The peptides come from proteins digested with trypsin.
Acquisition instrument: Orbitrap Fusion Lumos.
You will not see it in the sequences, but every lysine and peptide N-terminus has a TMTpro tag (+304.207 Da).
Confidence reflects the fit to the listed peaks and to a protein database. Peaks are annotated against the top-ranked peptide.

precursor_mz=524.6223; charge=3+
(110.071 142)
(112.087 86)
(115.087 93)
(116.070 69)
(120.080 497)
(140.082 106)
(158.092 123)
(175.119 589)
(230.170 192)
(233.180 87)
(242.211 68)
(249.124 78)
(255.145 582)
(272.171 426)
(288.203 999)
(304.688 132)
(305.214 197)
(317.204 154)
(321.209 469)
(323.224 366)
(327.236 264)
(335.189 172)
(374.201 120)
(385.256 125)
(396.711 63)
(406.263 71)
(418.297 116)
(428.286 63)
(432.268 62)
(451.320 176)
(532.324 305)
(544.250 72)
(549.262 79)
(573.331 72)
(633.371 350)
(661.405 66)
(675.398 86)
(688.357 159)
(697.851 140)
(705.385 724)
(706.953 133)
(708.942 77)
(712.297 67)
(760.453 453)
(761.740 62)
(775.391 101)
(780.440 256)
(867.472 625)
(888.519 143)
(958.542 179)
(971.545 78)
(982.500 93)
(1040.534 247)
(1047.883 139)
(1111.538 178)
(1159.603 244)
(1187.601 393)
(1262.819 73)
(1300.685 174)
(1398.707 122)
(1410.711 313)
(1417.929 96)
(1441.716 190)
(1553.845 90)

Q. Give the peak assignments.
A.
b3 705.385
y7 867.472
y1 175.119
y2-NH3 255.145
imm. F 120.080
y2 272.171
b7 1187.601
y5 633.371
y4 532.324
y6 780.440
b6 1040.534
a7 1159.603
tag ion 305.214
y9 1111.538
b8 1300.685
b3-NH3 688.357
y3 385.256
y1-NH3 158.092
b4-NH3 775.391
y8 982.500
imm. R-NH3 112.087
internal FT 249.124
b2-NH3 573.331
b4++ 396.711

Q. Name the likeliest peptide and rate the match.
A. REDSFTFIPR
Certainty: confident, 99%